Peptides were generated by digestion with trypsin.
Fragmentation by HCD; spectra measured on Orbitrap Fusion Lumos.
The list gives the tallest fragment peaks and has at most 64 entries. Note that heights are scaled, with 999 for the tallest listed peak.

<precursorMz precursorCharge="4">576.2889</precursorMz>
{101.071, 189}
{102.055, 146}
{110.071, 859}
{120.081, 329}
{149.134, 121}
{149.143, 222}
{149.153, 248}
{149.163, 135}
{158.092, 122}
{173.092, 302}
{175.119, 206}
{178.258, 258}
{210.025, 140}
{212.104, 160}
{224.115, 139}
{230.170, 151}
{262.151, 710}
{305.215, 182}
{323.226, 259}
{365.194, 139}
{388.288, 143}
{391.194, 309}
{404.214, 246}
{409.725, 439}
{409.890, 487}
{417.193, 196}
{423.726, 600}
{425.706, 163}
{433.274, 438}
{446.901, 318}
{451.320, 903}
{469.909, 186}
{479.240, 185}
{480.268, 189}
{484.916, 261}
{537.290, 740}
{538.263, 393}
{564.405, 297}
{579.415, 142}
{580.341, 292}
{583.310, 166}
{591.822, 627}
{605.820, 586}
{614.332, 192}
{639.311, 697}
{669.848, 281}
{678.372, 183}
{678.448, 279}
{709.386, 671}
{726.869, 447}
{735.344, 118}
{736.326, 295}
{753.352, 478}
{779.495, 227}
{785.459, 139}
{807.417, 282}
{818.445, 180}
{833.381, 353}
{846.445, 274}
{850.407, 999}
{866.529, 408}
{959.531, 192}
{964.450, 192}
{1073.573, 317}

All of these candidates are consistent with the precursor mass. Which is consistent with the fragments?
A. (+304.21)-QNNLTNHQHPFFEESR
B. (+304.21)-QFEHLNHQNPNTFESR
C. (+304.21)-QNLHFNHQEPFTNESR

Pick B, (+304.21)-QFEHLNHQNPNTFESR. b and y ions matched to peaks: 4 for A, 24 for B and 9 for C.

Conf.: 0.99
Ions assigned:
- 175.119: y1
- 262.151: y2
- 391.194: y3
- 538.263: y4
- 639.311: y5
- 753.352: y6
- 850.407: y7
- 425.706: y7++
- 964.450: y8
- 433.274: b1
- 580.341: b2
- 709.386: b3
- 846.445: b4
- 423.726: b4++
- 959.531: b5
- 480.268: b5++
- 1073.573: b6
- 537.290: b6++
- 605.820: b7++
- 404.214: b7+++
- 669.848: b8++
- 446.901: b8+++
- 726.869: b9++
- 484.916: b9+++
- 158.092: y1-NH3
- 735.344: y6-H2O
- 736.326: y6-NH3
- 833.381: y7-NH3
- 417.193: y7-NH3++
- 818.445: a4
- 212.104: int NP
- 365.194: int HLN
- 101.071: Q immonium
- 102.055: E immonium
- 110.071: H immonium
- 120.081: F immonium
- 305.215: whole tag